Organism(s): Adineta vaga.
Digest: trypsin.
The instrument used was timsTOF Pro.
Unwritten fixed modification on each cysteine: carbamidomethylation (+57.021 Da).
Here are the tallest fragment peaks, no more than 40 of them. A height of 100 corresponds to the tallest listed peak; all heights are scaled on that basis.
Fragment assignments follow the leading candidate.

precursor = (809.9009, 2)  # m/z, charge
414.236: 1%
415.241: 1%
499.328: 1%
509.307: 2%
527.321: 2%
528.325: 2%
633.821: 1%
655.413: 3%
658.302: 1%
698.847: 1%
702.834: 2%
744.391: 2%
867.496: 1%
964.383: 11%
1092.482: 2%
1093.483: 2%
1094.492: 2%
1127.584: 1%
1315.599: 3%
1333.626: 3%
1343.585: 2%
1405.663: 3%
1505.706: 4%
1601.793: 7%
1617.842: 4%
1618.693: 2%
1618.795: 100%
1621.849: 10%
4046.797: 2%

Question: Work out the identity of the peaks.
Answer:
- 414.236: b4
- 499.328: a5
- 509.307: b5-18
- 527.321: b5
- 655.413: b6
- 658.302: y11-18^2
- 702.834: y12^2
- 867.496: b8
- 964.383: y8
- 1092.482: y9
- 1093.483: y9+i
- 1094.492: y9+2i
- 1127.584: b10
- 1315.599: y11-18
- 1333.626: y11
- 1505.706: y13
- 1618.795: precursor

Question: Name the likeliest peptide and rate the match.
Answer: LTAQIKPDMEACNK
Confidence: 99%

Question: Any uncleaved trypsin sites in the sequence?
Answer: None present.

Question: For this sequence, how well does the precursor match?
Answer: From the calculated m/z, 809.9000, an error of +1.1 ppm follows.